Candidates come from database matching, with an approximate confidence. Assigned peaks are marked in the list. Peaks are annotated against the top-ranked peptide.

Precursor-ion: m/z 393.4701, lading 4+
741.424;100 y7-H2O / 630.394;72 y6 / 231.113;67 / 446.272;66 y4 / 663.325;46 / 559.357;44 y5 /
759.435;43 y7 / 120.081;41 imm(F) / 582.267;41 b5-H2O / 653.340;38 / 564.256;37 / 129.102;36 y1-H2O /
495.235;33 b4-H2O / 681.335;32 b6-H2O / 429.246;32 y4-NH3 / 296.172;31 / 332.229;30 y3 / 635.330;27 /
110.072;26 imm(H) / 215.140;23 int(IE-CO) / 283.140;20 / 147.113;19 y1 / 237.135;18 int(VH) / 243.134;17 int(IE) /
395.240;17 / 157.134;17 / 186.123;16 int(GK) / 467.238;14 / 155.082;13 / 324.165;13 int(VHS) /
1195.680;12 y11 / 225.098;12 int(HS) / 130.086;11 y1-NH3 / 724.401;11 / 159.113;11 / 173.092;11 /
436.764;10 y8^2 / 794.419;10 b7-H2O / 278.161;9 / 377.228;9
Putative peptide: EFVHSVIEALNGKK
Assignment confidence: secure
Modified residues: none | Molecular formula: C71H115N19O21 | Theoretical neutral mass: 1569.8515 Da | Share of listed intensity explained: 67% | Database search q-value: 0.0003 | Observed mass: 1569.851 Da | Order not fixed by the main ion series: E1-V3, H4-V6, G12-K13

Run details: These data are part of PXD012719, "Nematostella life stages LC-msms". Material from Nematostella vectensis was analysed. The protease used was trypsin. Instrument for these spectra: Q Exactive. Peaks come from MaxQuant's processed lists, in which most multiply charged fragments are given as 1+.